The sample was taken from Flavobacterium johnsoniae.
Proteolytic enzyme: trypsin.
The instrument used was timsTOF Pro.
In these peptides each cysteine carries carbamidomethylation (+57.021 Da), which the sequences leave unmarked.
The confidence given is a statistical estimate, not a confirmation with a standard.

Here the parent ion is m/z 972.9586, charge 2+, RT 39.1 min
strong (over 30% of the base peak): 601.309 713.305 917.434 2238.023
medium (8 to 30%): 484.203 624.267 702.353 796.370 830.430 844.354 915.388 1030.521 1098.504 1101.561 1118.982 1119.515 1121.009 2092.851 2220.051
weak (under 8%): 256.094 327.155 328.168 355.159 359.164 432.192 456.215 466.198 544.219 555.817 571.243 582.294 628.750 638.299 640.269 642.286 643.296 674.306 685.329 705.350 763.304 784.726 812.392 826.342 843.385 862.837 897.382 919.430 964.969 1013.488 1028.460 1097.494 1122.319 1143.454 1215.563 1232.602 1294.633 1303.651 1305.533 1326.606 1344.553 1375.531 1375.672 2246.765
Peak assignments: b8 = 713.31, y6 = 601.31, y9 = 917.43, y7 = 702.35, b7-H2O = 624.27, y10 = 1030.52, b9 = 844.35, b10 = 915.39, b5 = 484.20, y11 = 1101.56, b4 = 355.16, y8-H2O = 812.39, b11 = 1028.46, y12 = 1232.60, b9-H2O = 826.34, y12-NH3 = 1215.56, b10-H2O = 897.38, b12-H2O = 1097.49, y13 = 1303.65, y10-NH3 = 1013.49, y7-NH3 = 685.33, b5-H2O = 466.20, b6 = 571.24, b3 = 256.09, b14-H2O = 1326.61
Plausible peptides:
1. TN[Ammonia-loss]GVESAAMAISQTPGSNAR, 70%
2. something unlisted, 30%
Observed mass: 1943.903 Da